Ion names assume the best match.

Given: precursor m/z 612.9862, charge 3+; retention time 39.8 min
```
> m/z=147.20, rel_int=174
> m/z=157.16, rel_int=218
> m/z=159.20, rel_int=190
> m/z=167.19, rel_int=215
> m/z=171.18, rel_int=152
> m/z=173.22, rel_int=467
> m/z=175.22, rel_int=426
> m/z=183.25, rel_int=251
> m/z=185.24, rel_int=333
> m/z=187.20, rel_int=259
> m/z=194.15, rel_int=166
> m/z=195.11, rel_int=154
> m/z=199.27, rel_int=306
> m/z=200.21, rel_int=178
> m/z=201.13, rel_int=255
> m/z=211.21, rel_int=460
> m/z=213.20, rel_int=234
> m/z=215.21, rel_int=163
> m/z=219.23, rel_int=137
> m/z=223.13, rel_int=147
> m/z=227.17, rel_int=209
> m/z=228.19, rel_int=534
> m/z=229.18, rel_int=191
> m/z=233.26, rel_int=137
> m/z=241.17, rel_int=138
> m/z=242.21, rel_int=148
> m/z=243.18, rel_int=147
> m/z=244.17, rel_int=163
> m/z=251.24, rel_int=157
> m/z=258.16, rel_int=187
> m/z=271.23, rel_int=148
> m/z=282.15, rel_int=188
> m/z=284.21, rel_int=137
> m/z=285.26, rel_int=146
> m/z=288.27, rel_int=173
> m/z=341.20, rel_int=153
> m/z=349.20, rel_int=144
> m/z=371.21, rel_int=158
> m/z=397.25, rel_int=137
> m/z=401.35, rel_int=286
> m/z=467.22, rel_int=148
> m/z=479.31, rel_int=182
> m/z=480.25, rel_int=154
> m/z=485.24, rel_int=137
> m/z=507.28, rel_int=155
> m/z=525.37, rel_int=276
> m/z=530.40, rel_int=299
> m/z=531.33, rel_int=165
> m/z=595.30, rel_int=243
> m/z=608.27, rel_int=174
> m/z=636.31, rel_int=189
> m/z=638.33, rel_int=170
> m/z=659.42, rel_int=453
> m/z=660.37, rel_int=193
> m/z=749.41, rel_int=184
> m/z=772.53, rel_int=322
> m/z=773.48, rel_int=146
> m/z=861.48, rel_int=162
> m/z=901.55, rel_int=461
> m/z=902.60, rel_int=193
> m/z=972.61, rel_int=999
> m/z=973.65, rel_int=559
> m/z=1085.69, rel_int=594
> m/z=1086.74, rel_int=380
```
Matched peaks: y8 (972.61), y9 (1085.69), y8 isotope (973.65), b2 (228.19), y7 (901.55), b2-NH3 (211.21), y5 (659.42), y1 (175.22), y9 isotope (1086.74), y6 (772.53), y4 (530.40), y3 (401.35), y1-H2O (157.16), y5 isotope (660.37), y7 isotope (902.60), y2 (288.27), y2-NH3 (271.23), y6 isotope (773.48)
ID: VQENSGHLAEIEEILR (prob. 0.99)
Modifications: none | Elemental formula: C78H129N23O28 | Monoisotopic mass: 1835.9377 Da | Precursor mass error: -0.5 ppm | Explained intensity: 44% | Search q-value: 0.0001 | Protein match: Transcription elongation regulator 1 isoform X1 (409045, A0A7M7GW93) | Order not fixed by the main ion series: V1-Q2, E3-H7

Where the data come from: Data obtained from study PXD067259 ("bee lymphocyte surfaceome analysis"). Material from Apis mellifera was analysed. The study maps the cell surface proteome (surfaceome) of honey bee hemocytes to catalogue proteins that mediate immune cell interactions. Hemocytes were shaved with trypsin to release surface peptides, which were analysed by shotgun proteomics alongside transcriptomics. Recorded for this sample: material: hemocytes; extract: cell-surface tryptic shaving peptides. Peptides were generated by digestion with trypsin. Instrument used: Orbitrap Exploris 240. Fragmentation used: HCD. Fragments were measured at unit resolution, so match them within 0.5 m/z.